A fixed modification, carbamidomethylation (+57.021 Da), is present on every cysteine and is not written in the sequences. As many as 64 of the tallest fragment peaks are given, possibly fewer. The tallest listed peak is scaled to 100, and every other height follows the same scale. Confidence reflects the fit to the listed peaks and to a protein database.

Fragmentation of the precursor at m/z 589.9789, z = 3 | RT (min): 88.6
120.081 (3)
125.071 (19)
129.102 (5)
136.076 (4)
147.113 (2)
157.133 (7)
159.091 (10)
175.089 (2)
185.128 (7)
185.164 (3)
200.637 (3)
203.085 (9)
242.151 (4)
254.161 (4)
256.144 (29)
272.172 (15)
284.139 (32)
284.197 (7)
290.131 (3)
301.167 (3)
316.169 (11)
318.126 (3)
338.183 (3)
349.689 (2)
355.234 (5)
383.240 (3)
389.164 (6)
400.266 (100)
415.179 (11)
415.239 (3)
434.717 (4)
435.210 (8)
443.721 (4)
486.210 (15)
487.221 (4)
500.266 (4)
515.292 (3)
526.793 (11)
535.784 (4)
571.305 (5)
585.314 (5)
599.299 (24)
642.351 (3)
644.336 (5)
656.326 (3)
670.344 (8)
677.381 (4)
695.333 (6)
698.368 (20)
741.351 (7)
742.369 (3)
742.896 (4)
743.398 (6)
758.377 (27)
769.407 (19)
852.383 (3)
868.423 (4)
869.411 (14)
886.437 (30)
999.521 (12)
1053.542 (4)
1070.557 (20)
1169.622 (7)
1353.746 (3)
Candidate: PWMALVAIQNEDPRK
Conf.: 0.99
Modified residues: none
Precursor error: +0.6 ppm
Intensity explained: 82%
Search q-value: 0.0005
Protein's organism: Dicentrarchus labrax
Measured neutral mass: 1766.915 Da
Specificity: one end was not made by the enzyme
Order not fixed by the main ion series: P1-W2, A4-L5, P13-R14
Assignments:
400.266 y3
284.139 b2
886.437 y7
256.144 a2
758.377 y6
599.299 b5
1070.557 y9
698.368 b6
769.407 b7
869.411 y7-NH3
999.521 y8
415.179 b3
316.169 internal-MAL
159.091 imm. W
203.085 internal-MA
435.210 y7-NH3(2+)
284.197 internal-ALV
1169.622 y10
157.133 internal-AL-CO
741.351 y6-NH3
185.128 internal-AL
743.398 y13(2+) iso1
389.164 internal-WMA
355.234 internal-ALVA
585.314 y10(2+)
129.102 y1-H2O
644.336 y5
571.305 a5
742.896 y13(2+)
500.266 y8(2+)
434.717 y7-H2O(2+)
535.784 y9(2+)
254.161 internal-PR
677.381 y12(2+)
242.151 internal-IQ
868.423 y7-H2O
443.721 y7(2+)
515.292 y4
1353.746 y12
383.240 y3-NH3
290.131 internal-WM-CO
318.126 internal-WM
415.239 internal-MALV
200.637 y3(2+)
147.113 y1
175.089 internal-MA-CO

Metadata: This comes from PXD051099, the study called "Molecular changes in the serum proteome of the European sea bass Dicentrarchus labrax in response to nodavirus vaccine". Sample from Dicentrarchus labrax. Experimental condition: material: blood serum. Digestion: trypsin. The experiment used Orbitrap Exploris 480 as its mass spectrometer.